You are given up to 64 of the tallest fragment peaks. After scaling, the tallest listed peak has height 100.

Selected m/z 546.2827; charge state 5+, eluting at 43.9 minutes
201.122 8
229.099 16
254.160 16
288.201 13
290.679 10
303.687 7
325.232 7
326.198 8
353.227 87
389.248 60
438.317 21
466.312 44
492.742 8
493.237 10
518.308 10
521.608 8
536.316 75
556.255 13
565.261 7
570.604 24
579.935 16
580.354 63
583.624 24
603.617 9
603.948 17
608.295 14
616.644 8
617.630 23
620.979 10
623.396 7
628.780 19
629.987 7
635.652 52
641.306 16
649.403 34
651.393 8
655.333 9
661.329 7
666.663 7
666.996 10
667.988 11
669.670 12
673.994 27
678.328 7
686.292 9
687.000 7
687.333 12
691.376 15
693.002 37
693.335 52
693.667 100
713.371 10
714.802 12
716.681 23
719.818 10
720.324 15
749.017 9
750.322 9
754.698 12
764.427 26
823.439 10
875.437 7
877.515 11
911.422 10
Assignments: none
Interpretation: no peptide assigned
Precursor neutral mass: 2726.377 Da

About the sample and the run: Organism of origin: Homo sapiens. Sample details: strain: HepG2; material: cell lysate; genotype: stable expression of FLAG-tagged CAD; treatment: pull-down with bait FLAG-CAD; extract: anti-FLAG M2 affinity purification, on-bead tryptic digest. Cleaved with trypsin. Mass spectrometer: Q Exactive. Fragmentation method: HCD.